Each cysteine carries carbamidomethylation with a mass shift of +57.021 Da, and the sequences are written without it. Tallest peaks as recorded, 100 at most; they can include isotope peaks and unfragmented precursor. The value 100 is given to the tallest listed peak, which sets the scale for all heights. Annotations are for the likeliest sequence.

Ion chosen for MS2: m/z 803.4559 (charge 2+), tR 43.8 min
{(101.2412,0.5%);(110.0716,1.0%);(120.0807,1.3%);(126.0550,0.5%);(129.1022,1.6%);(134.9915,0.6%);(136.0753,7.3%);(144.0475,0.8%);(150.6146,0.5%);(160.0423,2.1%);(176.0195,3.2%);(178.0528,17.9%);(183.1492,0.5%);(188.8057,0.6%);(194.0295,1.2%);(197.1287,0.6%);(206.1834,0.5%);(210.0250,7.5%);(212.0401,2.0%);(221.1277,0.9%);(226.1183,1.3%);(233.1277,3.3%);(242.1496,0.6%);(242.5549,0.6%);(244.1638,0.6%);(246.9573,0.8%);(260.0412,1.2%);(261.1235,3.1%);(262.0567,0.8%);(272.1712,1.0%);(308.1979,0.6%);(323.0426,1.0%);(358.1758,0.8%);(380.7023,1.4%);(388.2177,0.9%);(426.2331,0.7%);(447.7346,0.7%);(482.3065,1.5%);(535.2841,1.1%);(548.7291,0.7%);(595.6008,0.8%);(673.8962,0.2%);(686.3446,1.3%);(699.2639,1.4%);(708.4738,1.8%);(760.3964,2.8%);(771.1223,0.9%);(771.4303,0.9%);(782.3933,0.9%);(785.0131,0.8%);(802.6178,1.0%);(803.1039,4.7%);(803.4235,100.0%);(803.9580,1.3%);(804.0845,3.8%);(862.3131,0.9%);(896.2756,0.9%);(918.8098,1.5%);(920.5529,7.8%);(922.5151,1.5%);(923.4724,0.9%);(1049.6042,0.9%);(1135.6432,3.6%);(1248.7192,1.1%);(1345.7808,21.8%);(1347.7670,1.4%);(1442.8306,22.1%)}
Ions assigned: 136.0753 Y immonium, 226.1183 internal-QP, 233.1277 a2, 261.1235 b2, 272.1712 y2, 308.1979 internal-PPL, 358.1758 b3, 426.2331 internal-PLSQ, 482.3065 y4, 686.3446 b6, 708.4738 y6, 920.5529 y8, 1135.6432 y10, 1248.7192 y11, 1345.7808 y12, 1442.8306 y13
Potential peptides:
- YPPLSQPDLLPIPR (0.99)
PTMs: none
Theoretical neutral mass: 1604.8926 Da
Precursor mass error: +2.9 ppm
Matched intensity: 30%
Bond coverage: 8 of 13
Source protein: Linker for activation of T-cells family member 1 (LAT, O43561)
Neutral mass: 1604.897 Da
Stretches of unproven order: S5-Q6, P7-D8, P11-I12, P13-R14

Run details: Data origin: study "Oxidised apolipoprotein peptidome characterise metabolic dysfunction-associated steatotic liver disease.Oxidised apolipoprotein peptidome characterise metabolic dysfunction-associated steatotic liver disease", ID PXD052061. The sample was obtained from Homo sapiens. There was no protease digestion in this experiment. Measurements were performed with Q Exactive as the instrument.